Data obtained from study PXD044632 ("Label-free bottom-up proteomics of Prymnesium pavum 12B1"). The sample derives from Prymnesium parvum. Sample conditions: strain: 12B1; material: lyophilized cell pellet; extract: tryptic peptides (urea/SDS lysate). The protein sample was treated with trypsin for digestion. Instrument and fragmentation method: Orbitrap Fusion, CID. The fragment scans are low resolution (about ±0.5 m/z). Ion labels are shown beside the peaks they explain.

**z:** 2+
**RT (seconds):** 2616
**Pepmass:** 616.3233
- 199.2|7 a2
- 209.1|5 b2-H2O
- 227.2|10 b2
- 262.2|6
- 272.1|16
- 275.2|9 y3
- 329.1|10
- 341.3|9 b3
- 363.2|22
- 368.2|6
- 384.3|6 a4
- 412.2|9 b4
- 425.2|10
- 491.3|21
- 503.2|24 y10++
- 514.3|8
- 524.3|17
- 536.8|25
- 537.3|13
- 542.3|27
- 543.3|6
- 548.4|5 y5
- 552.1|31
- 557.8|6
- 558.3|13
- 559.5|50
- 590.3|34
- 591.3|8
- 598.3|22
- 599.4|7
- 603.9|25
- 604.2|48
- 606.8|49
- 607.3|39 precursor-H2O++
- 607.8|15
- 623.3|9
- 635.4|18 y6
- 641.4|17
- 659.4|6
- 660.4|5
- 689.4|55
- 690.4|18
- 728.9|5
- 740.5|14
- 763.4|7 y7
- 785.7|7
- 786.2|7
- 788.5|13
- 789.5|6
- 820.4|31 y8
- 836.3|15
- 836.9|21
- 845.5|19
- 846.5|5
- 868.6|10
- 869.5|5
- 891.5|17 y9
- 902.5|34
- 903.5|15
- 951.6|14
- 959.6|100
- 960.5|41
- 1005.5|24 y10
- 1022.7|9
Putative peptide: LLNAGQSC[+57.0215]IGAK
Confidence in the match: 0.99
Modified residues: carbamidomethylation on C8; Elemental formula: C51H90N16O17S; Theoretical neutral mass: 1230.6391 Da; Bond coverage: 7 of 11; Source protein: Aldehyde dehydrogenase domain-containing protein (AB1Y20_019788, A0AB34JST0); Protein positions: 278-289; Taxon: Prymnesium parvum